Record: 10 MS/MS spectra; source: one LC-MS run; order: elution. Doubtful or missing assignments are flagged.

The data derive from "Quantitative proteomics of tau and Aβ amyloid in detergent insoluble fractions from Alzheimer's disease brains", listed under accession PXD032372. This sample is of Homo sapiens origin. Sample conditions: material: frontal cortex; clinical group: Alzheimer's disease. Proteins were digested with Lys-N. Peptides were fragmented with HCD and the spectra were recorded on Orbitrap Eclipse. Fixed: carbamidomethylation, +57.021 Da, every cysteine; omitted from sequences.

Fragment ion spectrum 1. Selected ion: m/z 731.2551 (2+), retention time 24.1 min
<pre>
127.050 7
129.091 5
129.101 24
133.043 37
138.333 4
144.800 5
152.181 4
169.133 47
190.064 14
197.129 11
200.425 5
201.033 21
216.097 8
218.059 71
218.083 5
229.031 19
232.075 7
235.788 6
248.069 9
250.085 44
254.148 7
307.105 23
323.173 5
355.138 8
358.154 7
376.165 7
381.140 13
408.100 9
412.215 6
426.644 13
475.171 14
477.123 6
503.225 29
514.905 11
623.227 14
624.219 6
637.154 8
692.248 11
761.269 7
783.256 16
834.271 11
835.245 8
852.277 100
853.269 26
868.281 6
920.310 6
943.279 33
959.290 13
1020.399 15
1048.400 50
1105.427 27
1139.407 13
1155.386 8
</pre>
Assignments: [(376.165, "b3"), (623.227, "b5"), (783.256, "b6"), (943.279, "b7"), (1139.407, "b9"), (248.069, "y2-H2O"), (358.154, "b3-H2O"), (133.043, "immonium C(cam)")]
Call: KSCCSCCPVGCS [strong]
Precursor error: -1.3 ppm
Bond coverage: 5 of 11
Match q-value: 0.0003

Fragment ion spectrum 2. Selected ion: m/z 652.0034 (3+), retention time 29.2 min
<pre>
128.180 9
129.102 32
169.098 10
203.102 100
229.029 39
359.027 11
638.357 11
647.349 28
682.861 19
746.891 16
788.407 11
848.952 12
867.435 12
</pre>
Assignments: [(203.102, "y2"), (647.349, "b12²⁺"), (682.861, "b13²⁺"), (746.891, "b14²⁺"), (638.357, "b12-H2O²⁺"), (788.407, "b15-H2O²⁺"), (867.435, "b17-H2O²⁺"), (169.098, "internal PA")]
Call: KELRNQTPAPSAAQTSAPS [weak]

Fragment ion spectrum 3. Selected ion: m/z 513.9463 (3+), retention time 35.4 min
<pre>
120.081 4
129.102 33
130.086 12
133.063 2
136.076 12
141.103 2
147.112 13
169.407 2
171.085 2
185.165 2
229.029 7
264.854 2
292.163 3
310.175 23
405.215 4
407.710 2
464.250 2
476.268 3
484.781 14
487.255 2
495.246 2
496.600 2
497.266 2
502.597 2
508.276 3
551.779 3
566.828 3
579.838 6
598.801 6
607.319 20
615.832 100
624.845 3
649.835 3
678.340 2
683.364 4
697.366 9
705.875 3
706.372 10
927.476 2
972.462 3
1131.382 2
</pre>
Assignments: [(147.112, "y1"), (310.175, "y2"), (649.835, "y10²⁺"), (706.372, "y11²⁺"), (484.781, "b8²⁺"), (615.832, "b10²⁺"), (697.366, "b11²⁺"), (129.102, "y1-H2O"), (130.086, "y1-NH3"), (292.163, "y2-H2O"), (476.268, "b8-NH3²⁺"), (607.319, "b10-NH3²⁺"), (508.276, "p-NH3³⁺"), (120.081, "immonium F"), (136.076, "immonium Y")]
Call: KLEGRRLDFDYK [strong]
Precursor error: -2.2 ppm
Bond coverage: 5 of 11
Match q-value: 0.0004

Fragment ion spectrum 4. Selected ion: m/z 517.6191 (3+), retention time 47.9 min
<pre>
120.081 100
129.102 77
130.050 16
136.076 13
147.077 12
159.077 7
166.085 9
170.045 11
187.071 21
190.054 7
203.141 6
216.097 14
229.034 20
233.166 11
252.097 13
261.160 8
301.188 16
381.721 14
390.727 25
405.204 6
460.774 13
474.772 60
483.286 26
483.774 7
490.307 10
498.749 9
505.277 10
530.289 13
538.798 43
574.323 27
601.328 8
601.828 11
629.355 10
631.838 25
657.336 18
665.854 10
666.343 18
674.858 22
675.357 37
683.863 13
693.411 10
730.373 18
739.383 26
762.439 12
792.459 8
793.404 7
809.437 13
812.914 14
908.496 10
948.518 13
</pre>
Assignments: [(203.141, "y2"), (129.102, "b2²⁺"), (530.289, "b5"), (629.355, "b6"), (601.328, "b11²⁺"), (674.858, "b12²⁺"), (665.854, "b12-H2O²⁺"), (666.343, "b12-NH3²⁺"), (120.081, "immonium F"), (601.828, "b11²⁺ 13C")]
Call: KKGSEVESVKEFLA [strong]
Precursor error: +0.2 ppm
Bond coverage: 5 of 13
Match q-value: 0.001

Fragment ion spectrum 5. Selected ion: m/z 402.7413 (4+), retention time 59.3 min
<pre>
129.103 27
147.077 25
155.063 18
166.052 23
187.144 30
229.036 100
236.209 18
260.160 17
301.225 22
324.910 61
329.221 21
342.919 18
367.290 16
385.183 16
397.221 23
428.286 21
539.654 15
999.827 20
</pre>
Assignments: [(147.077, "y1"), (260.160, "y2"), (397.221, "y3"), (329.221, "b3"), (428.286, "b4"), (301.225, "a3")]
Call: KSIVTLDGGKLVHLQ [strong]
Precursor error: -2.8 ppm
Bond coverage: 5 of 14
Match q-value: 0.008

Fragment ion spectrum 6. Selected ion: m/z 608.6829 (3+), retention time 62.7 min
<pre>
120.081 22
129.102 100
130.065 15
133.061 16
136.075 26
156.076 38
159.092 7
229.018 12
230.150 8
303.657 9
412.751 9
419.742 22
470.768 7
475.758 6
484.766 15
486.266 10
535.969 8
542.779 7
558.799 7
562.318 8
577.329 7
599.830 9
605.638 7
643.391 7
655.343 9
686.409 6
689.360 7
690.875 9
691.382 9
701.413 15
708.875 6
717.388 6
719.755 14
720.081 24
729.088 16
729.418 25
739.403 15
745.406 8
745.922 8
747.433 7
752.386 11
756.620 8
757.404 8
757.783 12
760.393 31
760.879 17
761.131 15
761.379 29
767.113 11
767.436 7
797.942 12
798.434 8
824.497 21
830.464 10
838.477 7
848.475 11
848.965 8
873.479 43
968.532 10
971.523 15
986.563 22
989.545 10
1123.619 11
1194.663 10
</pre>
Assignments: [(689.360, "y6"), (760.393, "y7"), (873.479, "y8"), (986.563, "y9"), (1123.619, "y10"), (562.318, "y10²⁺"), (1194.663, "y11"), (690.875, "y13²⁺"), (747.433, "y14²⁺"), (797.942, "y15²⁺"), (848.475, "y16²⁺"), (230.150, "b2"), (701.413, "b7"), (838.477, "b8"), (419.742, "b8²⁺"), (691.382, "y13²⁺ 13C")]
Call: KTTISVAHLLAARQDLS [very strong]
Precursor error: +0.2 ppm
Bond coverage: 10 of 16
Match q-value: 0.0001

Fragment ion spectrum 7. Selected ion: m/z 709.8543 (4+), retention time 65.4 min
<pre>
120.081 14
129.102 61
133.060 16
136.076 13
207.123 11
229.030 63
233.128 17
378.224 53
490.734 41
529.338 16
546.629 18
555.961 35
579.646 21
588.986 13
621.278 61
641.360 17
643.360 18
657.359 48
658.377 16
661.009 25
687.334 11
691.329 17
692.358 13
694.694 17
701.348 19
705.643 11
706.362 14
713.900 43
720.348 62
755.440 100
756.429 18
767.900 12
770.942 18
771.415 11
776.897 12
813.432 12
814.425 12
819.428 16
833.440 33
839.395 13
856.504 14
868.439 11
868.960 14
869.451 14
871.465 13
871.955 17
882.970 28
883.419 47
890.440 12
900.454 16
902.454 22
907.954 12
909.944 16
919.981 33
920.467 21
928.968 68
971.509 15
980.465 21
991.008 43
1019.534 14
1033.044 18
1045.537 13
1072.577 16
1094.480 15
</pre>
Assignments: [(133.060, "y1"), (621.278, "y5"), (720.348, "y6"), (883.419, "y7"), (980.465, "y8"), (490.734, "y8²⁺"), (657.359, "b12²⁺"), (713.900, "b13²⁺"), (871.955, "b16²⁺"), (900.454, "b17²⁺"), (928.968, "b18²⁺"), (706.362, "b20³⁺"), (868.439, "b24³⁺"), (919.981, "b18-H2O²⁺"), (920.467, "b18-NH3²⁺"), (136.076, "immonium Y")]
Call: KGSNTELTVRNIINSDGGPYVCRATN [strong]
Precursor error: -1.9 ppm
Bond coverage: 10 of 25
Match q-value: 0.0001

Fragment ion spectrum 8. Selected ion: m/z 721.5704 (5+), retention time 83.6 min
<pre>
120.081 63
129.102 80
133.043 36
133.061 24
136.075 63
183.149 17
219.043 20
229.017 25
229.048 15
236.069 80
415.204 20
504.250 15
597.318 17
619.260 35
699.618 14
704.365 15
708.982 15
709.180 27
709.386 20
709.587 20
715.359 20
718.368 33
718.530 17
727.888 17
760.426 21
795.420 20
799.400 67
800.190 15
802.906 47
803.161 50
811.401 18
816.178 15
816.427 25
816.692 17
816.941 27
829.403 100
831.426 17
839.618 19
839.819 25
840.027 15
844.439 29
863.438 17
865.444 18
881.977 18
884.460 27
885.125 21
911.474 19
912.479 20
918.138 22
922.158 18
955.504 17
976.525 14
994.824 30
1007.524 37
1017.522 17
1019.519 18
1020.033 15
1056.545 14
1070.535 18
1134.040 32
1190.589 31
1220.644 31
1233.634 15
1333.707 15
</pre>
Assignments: [(236.069, "y2"), (597.318, "b11²⁺"), (881.977, "b16²⁺"), (955.504, "b17²⁺"), (1019.519, "b18²⁺"), (1233.634, "b22²⁺"), (865.444, "b23³⁺"), (884.460, "b24³⁺"), (922.158, "b25³⁺"), (976.525, "b26³⁺"), (120.081, "immonium F"), (133.043, "immonium C(cam)"), (136.075, "immonium Y")]
Call: KLGIQTDDKGHIIVDEFQNTNVKGIYAVGDVCG [strong]
Precursor error: +3.2 ppm
Bond coverage: 10 of 32
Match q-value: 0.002

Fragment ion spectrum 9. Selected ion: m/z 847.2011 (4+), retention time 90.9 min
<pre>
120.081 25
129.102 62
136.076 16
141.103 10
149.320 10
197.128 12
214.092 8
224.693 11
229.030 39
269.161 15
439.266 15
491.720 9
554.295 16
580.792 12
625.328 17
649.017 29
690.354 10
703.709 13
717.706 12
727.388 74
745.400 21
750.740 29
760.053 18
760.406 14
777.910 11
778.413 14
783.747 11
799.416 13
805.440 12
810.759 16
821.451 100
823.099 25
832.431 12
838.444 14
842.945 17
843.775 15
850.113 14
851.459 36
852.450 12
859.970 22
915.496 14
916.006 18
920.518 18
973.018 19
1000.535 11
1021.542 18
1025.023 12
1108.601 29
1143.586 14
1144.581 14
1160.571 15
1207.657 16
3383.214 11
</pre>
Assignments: [(269.161, "y2"), (439.266, "y4"), (554.295, "y5"), (625.328, "y6"), (821.451, "y8"), (920.518, "y9"), (1108.601, "y11"), (1207.657, "y12"), (842.945, "y16²⁺"), (727.388, "b13²⁺"), (777.910, "b14²⁺"), (851.459, "b15²⁺"), (915.496, "b16²⁺"), (973.018, "b17²⁺"), (649.017, "b17³⁺"), (197.128, "internal VP"), (120.081, "immonium F"), (136.076, "immonium Y"), (778.413, "b14²⁺ 13C")]
Call: KRTNQRGAEILADTFKDYAVSTVPVADGLHL [strong]
Precursor error: -1.1 ppm
Bond coverage: 13 of 30
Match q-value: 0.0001

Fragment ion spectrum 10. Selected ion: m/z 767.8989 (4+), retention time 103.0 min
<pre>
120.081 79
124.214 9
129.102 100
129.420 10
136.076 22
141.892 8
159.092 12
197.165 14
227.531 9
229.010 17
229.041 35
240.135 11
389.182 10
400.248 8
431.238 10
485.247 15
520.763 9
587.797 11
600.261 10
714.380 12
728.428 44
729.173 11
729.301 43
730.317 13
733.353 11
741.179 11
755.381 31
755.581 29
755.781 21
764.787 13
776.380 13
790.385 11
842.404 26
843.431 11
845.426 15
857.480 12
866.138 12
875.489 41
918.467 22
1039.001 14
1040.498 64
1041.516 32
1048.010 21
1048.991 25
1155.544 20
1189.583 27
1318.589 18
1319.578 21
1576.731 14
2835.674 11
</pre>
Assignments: [(485.247, "y3"), (842.404, "y6"), (1040.498, "y8"), (520.763, "y8²⁺"), (1155.544, "y9"), (1318.589, "y10"), (1048.010, "y17²⁺"), (400.248, "b4"), (728.428, "b7"), (875.489, "b8"), (1039.001, "y17-H2O²⁺"), (857.480, "b8-H2O"), (120.081, "immonium F"), (136.076, "immonium Y")]
Call: KSALTVQFVTGTFIEKYDPTIEDFYR [strong]
Precursor error: +4.0 ppm
Bond coverage: 9 of 25
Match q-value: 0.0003